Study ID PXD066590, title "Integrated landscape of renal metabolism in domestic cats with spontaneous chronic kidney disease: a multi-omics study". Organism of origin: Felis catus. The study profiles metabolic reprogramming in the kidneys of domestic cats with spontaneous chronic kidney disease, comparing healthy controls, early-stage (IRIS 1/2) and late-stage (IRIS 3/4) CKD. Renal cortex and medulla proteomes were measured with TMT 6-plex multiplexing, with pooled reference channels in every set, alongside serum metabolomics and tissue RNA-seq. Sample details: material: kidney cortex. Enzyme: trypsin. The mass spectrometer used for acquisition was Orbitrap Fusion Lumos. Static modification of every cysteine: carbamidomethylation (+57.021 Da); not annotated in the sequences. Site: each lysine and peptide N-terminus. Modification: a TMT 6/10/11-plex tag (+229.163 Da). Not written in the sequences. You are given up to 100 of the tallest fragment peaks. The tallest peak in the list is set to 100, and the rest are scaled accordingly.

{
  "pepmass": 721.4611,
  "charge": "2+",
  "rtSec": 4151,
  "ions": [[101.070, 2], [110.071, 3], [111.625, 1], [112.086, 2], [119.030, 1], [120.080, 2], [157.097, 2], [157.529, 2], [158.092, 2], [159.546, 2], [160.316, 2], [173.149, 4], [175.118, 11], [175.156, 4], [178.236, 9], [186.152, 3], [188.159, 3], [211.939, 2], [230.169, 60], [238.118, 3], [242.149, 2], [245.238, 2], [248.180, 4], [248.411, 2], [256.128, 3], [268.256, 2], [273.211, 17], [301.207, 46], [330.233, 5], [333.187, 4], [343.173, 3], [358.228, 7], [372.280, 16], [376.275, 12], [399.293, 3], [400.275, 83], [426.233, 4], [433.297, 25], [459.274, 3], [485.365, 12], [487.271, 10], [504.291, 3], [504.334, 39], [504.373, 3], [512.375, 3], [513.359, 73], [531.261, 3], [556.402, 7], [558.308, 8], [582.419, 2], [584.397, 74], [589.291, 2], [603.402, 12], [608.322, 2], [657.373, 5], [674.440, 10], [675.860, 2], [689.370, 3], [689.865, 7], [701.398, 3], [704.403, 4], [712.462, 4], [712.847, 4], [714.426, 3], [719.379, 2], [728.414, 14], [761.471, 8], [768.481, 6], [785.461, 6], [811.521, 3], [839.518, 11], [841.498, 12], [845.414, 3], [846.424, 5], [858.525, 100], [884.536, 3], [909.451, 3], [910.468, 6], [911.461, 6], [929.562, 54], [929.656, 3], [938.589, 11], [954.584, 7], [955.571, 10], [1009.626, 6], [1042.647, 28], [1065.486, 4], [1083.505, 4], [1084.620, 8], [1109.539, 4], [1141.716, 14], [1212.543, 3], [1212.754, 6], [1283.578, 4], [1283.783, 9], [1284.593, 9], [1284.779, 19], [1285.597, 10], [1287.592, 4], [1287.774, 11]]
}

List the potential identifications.
AVIAPSAVAGK
Posterior probability: 0.99

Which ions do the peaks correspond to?
230.17  intact tag
238.12  int. APS-H2O
242.15  int. AVA
256.13  int. APS
273.21  a1
301.21  b1
372.28  a2
376.28  y1
400.28  b2
426.23  int. PSAVA
433.30  y2
485.37  a3
504.33  y3
513.36  b3
556.40  a4
584.40  b4
603.40  y4
674.44  y5
712.46  parent-H2O 2+
761.47  y6
768.48  b6
811.52  a7
839.52  b7
841.50  y7-NH3
858.53  y7
929.56  y8
938.59  b8
1009.63  b9
1042.65  y9
1141.72  y10